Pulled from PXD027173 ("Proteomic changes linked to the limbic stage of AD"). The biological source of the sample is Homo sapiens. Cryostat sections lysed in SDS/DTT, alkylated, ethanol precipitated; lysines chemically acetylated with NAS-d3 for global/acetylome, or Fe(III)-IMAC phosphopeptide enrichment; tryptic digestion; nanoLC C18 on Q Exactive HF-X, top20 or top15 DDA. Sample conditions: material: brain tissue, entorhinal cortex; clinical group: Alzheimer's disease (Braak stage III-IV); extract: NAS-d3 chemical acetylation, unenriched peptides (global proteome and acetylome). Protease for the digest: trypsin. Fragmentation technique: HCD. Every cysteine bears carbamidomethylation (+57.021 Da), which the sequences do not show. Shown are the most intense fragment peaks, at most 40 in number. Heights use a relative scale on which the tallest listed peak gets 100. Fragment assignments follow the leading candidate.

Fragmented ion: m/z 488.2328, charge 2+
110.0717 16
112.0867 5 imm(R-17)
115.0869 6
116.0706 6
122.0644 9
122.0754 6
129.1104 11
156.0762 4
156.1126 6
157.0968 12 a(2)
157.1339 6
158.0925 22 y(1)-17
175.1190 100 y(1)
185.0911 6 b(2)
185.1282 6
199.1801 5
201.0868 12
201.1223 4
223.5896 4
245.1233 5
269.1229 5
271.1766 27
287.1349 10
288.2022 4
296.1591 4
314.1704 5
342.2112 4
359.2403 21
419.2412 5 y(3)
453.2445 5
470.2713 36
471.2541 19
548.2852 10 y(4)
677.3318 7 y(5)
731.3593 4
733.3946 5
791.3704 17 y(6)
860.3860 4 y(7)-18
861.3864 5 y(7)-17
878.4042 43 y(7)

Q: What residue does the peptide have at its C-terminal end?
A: Arginine (R).

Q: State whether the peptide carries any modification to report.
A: Nope.

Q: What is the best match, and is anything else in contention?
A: PSNEEIMR (secure, 98%)

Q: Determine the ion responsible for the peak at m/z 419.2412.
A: The signal at m/z 419.2412 corresponds to y(3), namely the last 3 residues (IMR), charge 1+.

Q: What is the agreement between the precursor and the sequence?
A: The m/z should be 488.2318 in theory, so the error is +2.0 ppm.

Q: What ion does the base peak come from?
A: m/z 175.1190 represents y(1), namely the last residue (R), charge 1+.